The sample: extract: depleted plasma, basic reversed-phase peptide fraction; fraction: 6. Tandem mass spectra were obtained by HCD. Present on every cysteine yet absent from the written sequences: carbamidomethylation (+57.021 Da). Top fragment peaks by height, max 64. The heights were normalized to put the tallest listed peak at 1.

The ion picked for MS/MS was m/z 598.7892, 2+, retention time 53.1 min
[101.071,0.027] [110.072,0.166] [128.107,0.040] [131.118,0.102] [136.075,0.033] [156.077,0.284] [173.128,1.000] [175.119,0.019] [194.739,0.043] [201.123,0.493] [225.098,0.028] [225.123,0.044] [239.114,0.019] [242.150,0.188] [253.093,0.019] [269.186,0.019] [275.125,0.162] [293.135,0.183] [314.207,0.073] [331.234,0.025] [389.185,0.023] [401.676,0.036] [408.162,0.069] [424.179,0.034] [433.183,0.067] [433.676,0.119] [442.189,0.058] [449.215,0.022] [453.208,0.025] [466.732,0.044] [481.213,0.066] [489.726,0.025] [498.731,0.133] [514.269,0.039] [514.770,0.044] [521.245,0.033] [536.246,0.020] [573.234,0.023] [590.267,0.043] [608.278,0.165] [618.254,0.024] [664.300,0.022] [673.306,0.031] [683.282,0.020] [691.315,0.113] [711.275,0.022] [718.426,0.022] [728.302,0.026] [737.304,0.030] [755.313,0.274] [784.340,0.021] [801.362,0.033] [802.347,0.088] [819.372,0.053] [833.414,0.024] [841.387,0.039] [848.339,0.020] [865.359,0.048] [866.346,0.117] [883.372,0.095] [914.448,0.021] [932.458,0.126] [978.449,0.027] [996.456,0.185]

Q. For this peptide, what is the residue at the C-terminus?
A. H, histidine.

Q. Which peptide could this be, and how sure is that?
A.
* SILQM[Oxidation]SLDHH [0.99]

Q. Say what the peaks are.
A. 156.08 y1, 293.14 y2, 408.16 y3, 521.25 y4, 608.28 y5, 755.31 y6, 883.37 y7, 442.19 y7^2+, 996.46 y8, 498.73 y8^2+, 201.12 b2, 314.21 b3, 275.13 y2-H2O, 691.32 y6-CH4SO, 737.30 y6-H2O, 819.37 y7-CH4SO, 865.36 y7-H2O, 866.35 y7-NH3, 433.18 y7-H2O^2+, 433.68 y7-NH3^2+, 932.46 y8-CH4SO, 978.45 y8-H2O, 466.73 y8-CH4SO^2+, 489.73 y8-H2O^2+, 173.13 a2, 225.10 int DH-CO, 242.15 int LQ, 253.09 int DH, 389.19 int LQM[Oxidation], 453.21 int SLDH, 101.07 imm(Q), 110.07 imm(H)

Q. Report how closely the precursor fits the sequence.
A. The expected m/z is 598.7901, making the error -1.4 ppm.

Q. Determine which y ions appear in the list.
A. y1, y2, y3, y4, y5, y6, y7 and y8.

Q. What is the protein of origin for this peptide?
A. Inter-alpha-trypsin inhibitor heavy chain H2 (ITIH2, P19823), residues 611 to 620.

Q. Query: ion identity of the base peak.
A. m/z 173.128 represents a2, namely the first 2 residues (SI), charge 1+, minus CO.